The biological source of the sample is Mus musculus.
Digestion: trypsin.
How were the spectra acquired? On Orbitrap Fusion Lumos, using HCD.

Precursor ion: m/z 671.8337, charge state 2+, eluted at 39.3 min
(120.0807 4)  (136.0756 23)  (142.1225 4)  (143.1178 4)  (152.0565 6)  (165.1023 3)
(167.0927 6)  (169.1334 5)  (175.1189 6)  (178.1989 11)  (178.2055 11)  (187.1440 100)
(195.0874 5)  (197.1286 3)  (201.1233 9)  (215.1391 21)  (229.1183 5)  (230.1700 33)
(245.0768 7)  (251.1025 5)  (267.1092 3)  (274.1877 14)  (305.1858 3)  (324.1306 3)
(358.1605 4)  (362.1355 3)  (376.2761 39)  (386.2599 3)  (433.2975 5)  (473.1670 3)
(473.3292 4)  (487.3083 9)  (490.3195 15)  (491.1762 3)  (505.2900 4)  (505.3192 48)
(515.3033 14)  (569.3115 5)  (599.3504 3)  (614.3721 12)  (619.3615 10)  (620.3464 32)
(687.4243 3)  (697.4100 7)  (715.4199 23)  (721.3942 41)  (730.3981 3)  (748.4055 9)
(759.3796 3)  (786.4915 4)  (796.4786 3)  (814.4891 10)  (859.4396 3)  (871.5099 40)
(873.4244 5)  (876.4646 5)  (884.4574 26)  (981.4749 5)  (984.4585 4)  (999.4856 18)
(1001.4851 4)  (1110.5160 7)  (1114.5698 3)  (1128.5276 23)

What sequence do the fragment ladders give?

A neutral mass of 1341.653 Da follows from the precursor at m/z 671.8337 with charge 2+.

We read the y series from the C-terminus, starting from water plus a proton (19.018):
y1 376.2761: +357.2583 = K(+229.16)
y2 505.3192: +129.0431 = E
y3 620.3464: +115.0272 = D
y4 721.3942: +101.0478 = T
y5 884.4574: +163.0632 = Y
y6 999.4856: +115.0282 = D
y7 1128.5276: +129.0420 = E
From the end of the y ladder to the whole peptide (MH+): 214.13 = a gap that may be L/I + T (this step gives no order)

The steps fix [gap 214.13]EDYTDEK[TMT6plex], where a mass stands for residues that they leave open.

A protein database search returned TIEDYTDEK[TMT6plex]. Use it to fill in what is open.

TI weighs 214.132, for the gap of 214.13.
Total: 1341.650 Da calculated, 1341.653 Da from the precursor.

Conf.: almost certain
Fragment ions: immonium Y at 136.0756; a2 at 187.1440; b2-H2O at 197.1286; b2 at 215.1391; cleaved tag at 230.1700; int ED at 245.0768; int IED at 358.1605; y1 at 376.2761; y2-H2O at 487.3083; y2 at 505.3192; y3 at 620.3464; y4 at 721.3942; y5 at 884.4574; y6-H2O at 981.4749; y6 at 999.4856; y7-H2O at 1110.5160; y7 at 1128.5276